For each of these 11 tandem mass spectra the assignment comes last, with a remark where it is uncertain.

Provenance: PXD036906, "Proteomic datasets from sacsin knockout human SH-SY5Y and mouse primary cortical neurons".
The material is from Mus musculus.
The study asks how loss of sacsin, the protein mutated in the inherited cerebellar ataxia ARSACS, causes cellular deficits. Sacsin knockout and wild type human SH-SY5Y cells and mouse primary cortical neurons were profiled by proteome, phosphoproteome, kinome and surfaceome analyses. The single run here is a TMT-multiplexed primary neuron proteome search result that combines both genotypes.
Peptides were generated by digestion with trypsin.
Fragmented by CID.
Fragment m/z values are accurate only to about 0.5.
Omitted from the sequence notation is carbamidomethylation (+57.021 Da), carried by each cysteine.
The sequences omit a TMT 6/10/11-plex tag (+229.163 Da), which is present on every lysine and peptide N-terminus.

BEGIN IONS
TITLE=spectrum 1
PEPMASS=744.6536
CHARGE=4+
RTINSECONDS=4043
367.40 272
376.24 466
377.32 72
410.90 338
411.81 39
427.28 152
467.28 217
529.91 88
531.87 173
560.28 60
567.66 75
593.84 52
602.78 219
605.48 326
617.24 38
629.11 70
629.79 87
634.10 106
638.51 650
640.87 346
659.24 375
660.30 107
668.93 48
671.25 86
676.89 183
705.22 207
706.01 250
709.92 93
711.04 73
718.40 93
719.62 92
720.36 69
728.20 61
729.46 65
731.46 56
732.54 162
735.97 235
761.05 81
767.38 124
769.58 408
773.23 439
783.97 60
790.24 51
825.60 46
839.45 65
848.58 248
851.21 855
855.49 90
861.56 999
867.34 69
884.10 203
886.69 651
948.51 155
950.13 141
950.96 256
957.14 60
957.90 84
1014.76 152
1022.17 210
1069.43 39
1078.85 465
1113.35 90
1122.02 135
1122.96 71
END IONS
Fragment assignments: 376.24 y1 +K, 367.40 y2++ +K, 410.90 y3++ +S, 467.28 y4++ +I, 531.87 y5++ +E, 605.48 y6++ +F, 640.87 y7++ +A, 769.58 y9++ +QE, 851.21 y10++ +Y, 886.69 y11++ +A, 950.96 y12++ +Q, 634.10 y12+++, 1014.76 y13++ +Q, 676.89 y13+++, 773.23 y16+++ +SN[Deamidated]S, 560.28 b3 +QTT, 659.24 b4 +V, 861.56 b6 +SN[Deamidated], 948.51 b7 +S, 638.51 b10++ +QQA, 783.97 b12++ +YQ, 848.58 b13++ +E, 884.10 b14++ +A, 957.90 b15++ +F, 1022.17 b16++ +E, 1078.85 b17++ +I, 1122.02 b18++ +S, 729.46 b5-NH3, 839.45 b13-H2O++, 718.40 a5, 377.32 y1 M+1, 660.30 b4 M+1
Rank 1: QTTVSN[Deamidated]SQQAYQEAFEISKK
Confidence in the match: fair
Not ruled out: Q[Deamidated]TTVSNSQQAYQEAFEISKK - speculative
The peaks do not settle the modification site.
Protein: 14-3-3 protein beta/alpha (Ywhab, Q9CQV8)
Species: Mus musculus
Neutral mass: 2974.585 Da

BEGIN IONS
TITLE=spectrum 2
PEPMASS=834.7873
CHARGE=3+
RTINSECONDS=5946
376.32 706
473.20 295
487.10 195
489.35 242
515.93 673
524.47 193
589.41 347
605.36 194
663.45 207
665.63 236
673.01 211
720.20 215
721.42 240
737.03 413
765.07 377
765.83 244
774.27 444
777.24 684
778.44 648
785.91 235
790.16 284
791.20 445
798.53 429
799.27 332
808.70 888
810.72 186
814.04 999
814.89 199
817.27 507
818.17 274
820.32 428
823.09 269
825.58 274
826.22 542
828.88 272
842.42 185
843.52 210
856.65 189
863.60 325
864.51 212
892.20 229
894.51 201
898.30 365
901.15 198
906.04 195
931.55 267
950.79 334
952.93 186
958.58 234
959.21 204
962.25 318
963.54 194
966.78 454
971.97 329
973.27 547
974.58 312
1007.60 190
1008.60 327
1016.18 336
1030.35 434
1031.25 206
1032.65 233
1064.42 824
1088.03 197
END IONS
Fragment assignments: 376.32 y1 +K, 489.35 y2 +L, 720.20 y4 +CA, 777.24 y5 +G, 973.27 y7 +PV, 487.10 y7++, 1030.35 y8 +G, 856.65 y14++, 963.54 y17++ +GGV, 790.16 b6, 663.45 b11++, 737.03 b12++ +F, 765.07 b13++ +G, 814.04 b14++ +P, 863.60 b15++ +V, 971.97 b17++ +GC, 1007.60 b18++ +A, 1064.42 b19++ +L, 828.88 prec-H2O+++, 1031.25 y8 M+1
Rank 1: AIYGGVSGLYDFGPVGCALK
Confidence in the match: firm
Mods: only the fixed ones
Protein: Glycine--tRNA ligase (Gars1, Q9CZD3)
Species: Mus musculus
Neutral mass: 2501.340 Da
Peptide ends: one end was not made by the enzyme

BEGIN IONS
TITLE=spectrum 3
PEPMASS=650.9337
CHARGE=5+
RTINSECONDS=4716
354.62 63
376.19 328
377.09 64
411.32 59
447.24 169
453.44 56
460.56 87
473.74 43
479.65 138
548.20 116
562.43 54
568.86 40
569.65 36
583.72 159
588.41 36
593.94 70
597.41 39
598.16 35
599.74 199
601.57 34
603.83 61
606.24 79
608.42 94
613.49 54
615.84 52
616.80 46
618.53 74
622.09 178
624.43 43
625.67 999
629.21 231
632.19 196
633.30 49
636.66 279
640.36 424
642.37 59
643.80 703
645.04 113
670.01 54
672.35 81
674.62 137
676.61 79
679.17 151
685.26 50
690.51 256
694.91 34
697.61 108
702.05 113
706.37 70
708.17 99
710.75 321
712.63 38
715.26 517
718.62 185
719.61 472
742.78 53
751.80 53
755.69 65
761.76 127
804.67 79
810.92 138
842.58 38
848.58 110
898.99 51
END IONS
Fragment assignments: 376.19 y1 +K, 447.24 y2 +A, 548.20 y3 +T, 708.17 y4 +C, 679.17 b5, 690.51 b12++, 718.62 b13++ +G, 377.09 y1 M+1
Rank 1: HTGPGILSMANAGPNTN[Deamidated]GSQFFICTAK
Confidence in the match: tentative
Not ruled out: HTGPGILSMAN[Deamidated]AGPNTNGSQFFICTAK - speculative; HTGPGILSMANAGPN[Deamidated]TNGSQFFICTAK - speculative
The peaks do not settle the modification site.
Neutral mass: 3249.632 Da

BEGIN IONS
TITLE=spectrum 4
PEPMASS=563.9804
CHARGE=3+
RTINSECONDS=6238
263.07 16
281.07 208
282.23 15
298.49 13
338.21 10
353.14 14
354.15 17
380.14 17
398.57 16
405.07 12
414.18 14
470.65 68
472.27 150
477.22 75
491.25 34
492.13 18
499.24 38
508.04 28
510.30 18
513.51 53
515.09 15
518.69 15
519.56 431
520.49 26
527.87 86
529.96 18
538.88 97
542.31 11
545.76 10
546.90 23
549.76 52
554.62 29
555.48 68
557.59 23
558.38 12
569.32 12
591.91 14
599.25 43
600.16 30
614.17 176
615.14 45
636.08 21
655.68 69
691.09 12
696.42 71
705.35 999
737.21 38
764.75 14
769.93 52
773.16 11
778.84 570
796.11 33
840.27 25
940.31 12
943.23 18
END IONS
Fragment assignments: 281.07 y2 +FD, 508.04 y4 +QV, 636.08 y5 +Q, 737.21 y6 +T, 538.88 y9++ +PEL, 614.17 b4, 840.27 b6 +PE, 477.22 b7++ +L, 527.87 b8++ +T, 655.68 b10++ +QQ, 705.35 b11++ +V, 778.84 b12++ +F, 696.42 b11-H2O++, 769.93 b12-H2O++, 615.14 b4 M+1
Rank 1: ALTVPELTQQVFD
Confidence in the match: good
Mods: only the fixed ones
Protein: Tubulin beta-5 chain (Tubb5, P99024)
Species: Mus musculus
Neutral mass: 1688.919 Da
Peptide ends: one end was not made by the enzyme

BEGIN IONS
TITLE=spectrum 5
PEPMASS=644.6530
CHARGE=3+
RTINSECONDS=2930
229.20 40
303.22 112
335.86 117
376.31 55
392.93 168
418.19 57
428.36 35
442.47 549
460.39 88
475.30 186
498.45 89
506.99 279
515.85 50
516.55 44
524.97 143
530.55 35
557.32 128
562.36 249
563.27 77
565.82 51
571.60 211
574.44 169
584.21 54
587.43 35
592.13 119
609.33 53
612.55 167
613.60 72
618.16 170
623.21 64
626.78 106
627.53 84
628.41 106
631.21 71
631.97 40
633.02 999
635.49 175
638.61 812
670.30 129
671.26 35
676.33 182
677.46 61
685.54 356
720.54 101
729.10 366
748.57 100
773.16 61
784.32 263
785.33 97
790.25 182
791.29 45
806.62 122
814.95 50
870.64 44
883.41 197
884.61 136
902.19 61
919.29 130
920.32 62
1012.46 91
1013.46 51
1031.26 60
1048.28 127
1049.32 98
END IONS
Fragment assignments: 303.22 y2 +QR, 418.19 y3 +D, 790.25 y7, 919.29 y8 +E, 460.39 y8++, 1048.28 y9 +E, 524.97 y9++, 574.44 y10++ +V, 631.21 y11++ +N, 557.32 b3 +VNN, 670.30 b4 +L, 784.32 b5 +N, 883.41 b6 +V, 442.47 b6++, 1012.46 b7 +E, 506.99 b7++, 628.41 b9++ +EN, 685.54 b10++ +N, 729.10 b11++ +S, 814.95 b13++ +GD, 562.36 b8-H2O++ or y5, 676.33 y6 or b10-H2O++, 638.61 prec-H2O+++, 671.26 b4 M+1, 785.33 b5 M+1, 791.29 y7 M+1, 884.61 b6 M+1, 920.32 y8 M+1, 1013.46 b7 M+1, 1049.32 y9 M+1
Rank 1: VNNLNVEENNSGDQR isolated at M+1
Confidence in the match: firm
Mods: only the fixed ones
Protein: Melanoma-associated antigen D1 (Maged1, Q9QYH6)
Species: Mus musculus
Neutral mass: 1930.937 Da (M+1 peak)

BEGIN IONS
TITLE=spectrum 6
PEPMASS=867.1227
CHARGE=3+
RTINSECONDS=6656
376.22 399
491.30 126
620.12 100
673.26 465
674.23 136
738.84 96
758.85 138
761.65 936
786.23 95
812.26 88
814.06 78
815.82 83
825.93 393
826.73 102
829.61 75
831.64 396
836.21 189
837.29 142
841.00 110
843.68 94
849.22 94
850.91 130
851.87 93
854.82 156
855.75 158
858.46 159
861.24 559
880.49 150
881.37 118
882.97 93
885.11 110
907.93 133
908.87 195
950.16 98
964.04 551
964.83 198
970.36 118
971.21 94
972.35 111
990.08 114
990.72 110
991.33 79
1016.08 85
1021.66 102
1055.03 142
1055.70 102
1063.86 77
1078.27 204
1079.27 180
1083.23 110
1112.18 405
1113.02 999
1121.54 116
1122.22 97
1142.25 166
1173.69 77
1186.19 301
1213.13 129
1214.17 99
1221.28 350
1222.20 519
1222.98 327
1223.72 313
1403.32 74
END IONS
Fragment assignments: 376.22 y1 +K, 491.30 y2 +D, 620.12 y3 +E, 836.21 y5 +SE, 1078.27 y7 +EL, 1403.32 y10 +GMD[Cation:Na], 758.85 y11++ +L, 815.82 y12++ +I, 850.91 y13++ +A, 907.93 y14++ +I, 964.04 y15++ +I, 1021.66 y16++ +D, 1142.25 y18++ +LQ, 673.26 b4, 786.23 b5 +I, 970.36 b7 +IA, 761.65 b12++, 825.93 b13++ +E, 990.72 b16++ +LSE, 1055.03 b17++ +E, 1113.02 b18++ +D, 861.24 prec-H2O+++, 674.23 b4 M+1
Rank 1: SLQDIIAILGMDELSEEDK with a sodium ion in place of a proton (+21.982 Da); the site is not settled
Confidence in the match: good
Protein: ATP synthase F(1) complex catalytic subunit beta, mitochondrial (Atp5f1b, P56480)
Species: Mus musculus
Neutral mass: 2598.346 Da

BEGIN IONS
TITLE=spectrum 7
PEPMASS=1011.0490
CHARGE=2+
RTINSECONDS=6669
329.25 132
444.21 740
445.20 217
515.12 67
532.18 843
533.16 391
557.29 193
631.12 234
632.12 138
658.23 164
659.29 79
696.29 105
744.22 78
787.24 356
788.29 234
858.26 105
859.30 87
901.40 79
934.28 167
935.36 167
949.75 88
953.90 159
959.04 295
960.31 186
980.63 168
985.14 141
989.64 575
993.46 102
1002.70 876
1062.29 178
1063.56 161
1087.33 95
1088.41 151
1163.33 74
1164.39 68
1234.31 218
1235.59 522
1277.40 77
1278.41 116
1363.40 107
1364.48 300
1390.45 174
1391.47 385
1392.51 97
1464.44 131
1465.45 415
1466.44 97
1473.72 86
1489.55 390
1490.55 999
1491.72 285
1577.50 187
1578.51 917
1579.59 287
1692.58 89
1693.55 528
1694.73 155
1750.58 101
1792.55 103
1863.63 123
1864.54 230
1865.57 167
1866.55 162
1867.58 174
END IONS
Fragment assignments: 532.18 y4, 631.12 y5 +V, 744.22 y6 +L, 858.26 y7 +N, 1087.33 y9 +QT, 1234.31 y10 +F, 1363.40 y11 +E, 1464.44 y12 +T, 1577.50 y13 +L, 1692.58 y14 +D, 329.25 b1 +V, 444.21 b2 +D, 557.29 b3 +L, 658.23 b4 +T, 787.24 b5 +E, 934.28 b6 +F, 1062.29 b7 +Q, 1163.33 b8 +T, 1277.40 b9 +N, 1390.45 b10 +L, 1489.55 b11 +V, 515.12 y4-NH3, 1002.70 prec-NH3++, 445.20 b2 M+1, 533.16 y4 M+1, 659.29 b4 M+1, 788.29 b5 M+1, 1164.39 b8 M+1
Rank 1: VDLTEFQTNLVPYPR
Confidence in the match: firm
Mods: only the fixed ones
Neutral mass: 2020.083 Da
Peptide ends: one end was not made by the enzyme

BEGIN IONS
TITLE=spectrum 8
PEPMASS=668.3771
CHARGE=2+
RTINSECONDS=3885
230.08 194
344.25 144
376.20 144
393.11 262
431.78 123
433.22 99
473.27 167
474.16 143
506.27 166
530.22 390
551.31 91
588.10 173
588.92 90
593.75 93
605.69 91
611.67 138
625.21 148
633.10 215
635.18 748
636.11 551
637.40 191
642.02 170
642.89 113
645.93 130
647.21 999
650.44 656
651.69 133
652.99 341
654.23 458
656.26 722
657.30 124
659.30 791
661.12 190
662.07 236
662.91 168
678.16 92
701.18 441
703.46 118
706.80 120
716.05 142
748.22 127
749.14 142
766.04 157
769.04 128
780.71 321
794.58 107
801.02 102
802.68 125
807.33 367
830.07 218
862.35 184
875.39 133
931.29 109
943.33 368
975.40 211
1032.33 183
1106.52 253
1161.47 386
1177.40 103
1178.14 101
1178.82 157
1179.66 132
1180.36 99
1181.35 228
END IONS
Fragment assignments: 588.10 y6, 701.18 y7 +L, 943.33 y9 +LE, 393.11 b1 +Y, 506.27 b2 +L, 635.18 b3 +E, 748.22 b4 +L, 862.35 b6 +GG, 975.40 b7 +L, 1032.33 b8 +G, 1161.47 b9 +E, 659.30 prec-H2O++
Rank 1: YLELGGLGER
Confidence in the match: tentative
Not ruled out: YIELGGLGER - tentative
Leucine and isoleucine cannot be told apart here.
Neutral mass: 1334.740 Da

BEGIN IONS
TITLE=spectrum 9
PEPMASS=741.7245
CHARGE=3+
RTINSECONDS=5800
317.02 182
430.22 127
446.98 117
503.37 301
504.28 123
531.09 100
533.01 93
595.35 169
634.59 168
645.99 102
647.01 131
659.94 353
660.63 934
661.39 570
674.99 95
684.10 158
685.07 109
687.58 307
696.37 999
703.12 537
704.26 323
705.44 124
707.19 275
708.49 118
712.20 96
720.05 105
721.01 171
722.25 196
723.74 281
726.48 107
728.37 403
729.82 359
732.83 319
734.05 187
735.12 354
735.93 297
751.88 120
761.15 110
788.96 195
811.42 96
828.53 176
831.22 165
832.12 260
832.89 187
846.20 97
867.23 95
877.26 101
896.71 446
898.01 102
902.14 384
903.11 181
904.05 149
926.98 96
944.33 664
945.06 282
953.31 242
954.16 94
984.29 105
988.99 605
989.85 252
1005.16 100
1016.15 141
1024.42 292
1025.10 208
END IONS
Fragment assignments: 317.02 y3 +AAR, 430.22 y4 +L, 703.12 y7 +GDT, 722.25 y14++, 708.49 b4, 660.63 b10++, 846.20 b14++, 896.71 b15++ +T, 953.31 b16++ +L, 988.99 b17++ +A, 735.12 prec-H2O+++, 704.26 y7 M+1
Rank 1: EMSMALLSNLAQGDTLAAR isolated at M+2
Confidence in the match: tentative
Not ruled out: EMSMALLSN[Deamidated]LAQGDTLAAR isolated at M+1 - speculative
A deamidated peptide is hard to tell from a heavier isotope of the unmodified one.
Protein: AT-rich interactive domain-containing protein 1B (Arid1b, E9Q4N7)
Species: Mus musculus
Neutral mass: 2222.152 Da (M+2 peak)

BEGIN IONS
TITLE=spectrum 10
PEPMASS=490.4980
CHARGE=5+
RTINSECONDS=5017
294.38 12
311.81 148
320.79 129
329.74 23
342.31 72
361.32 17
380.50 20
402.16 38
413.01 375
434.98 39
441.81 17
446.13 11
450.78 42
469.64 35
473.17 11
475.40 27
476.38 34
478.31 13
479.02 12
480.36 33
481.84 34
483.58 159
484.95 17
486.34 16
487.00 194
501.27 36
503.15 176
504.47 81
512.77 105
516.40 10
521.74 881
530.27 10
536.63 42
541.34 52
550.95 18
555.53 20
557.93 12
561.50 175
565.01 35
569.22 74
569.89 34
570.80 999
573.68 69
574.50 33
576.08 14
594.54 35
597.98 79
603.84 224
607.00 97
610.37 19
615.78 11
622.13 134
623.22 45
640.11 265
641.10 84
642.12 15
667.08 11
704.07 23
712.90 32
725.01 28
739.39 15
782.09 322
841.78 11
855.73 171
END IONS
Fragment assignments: 402.16 y3 +NLR, 503.15 y4 +T, 640.11 y5 +H, 607.00 y10++, 712.90 y12++ +PD, 512.77 b5++, 561.50 b6++ +P, 725.01 b9++ +DIV, 782.09 b10++ +N, 855.73 b11++ +F, 570.80 b11+++, 603.84 b12+++ +V, 320.79 y5++ or b2-H2O++, 521.74 b10+++ or y13-H2O+++, 487.00 prec-H2O^5, 641.10 y5 M+1
Rank 1: KAPIRPDIVNFVHTNLR
Confidence in the match: firm
Mods: only the fixed ones
Protein: Large ribosomal subunit protein uL4 (Rpl4, Q9D8E6)
Species: Mus musculus
Neutral mass: 2447.454 Da
Peptide ends: one end was not made by the enzyme

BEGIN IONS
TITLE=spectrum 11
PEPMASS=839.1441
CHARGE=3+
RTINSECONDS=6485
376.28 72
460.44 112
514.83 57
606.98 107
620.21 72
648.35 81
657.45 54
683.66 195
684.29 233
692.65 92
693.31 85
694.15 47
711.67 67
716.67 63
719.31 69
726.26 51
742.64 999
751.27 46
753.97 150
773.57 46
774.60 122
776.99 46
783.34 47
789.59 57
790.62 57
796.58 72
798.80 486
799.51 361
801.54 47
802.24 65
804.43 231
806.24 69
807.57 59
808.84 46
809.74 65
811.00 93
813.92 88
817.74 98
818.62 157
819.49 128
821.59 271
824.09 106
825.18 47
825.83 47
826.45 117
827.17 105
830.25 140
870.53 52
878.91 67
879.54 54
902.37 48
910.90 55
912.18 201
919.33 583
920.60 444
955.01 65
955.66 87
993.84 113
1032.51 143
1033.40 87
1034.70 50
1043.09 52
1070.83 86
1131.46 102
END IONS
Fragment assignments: 376.28 y1 +K, 919.33 y5, 460.44 y5++, 1032.51 y6 +I, 1131.46 y7 +V, 606.98 b10++, 657.45 b11++ +T, 692.65 b12++ +A, 742.64 b13++ +V, 798.80 b14++ +I, 920.60 y15-H2O++, 648.35 b11-H2O++, 1033.40 y6 M+1
Rank 1: EIADLGEALATAVIPQW[Trp->Kynurenin]QK
Confidence in the match: speculative
Neutral mass: 2514.410 Da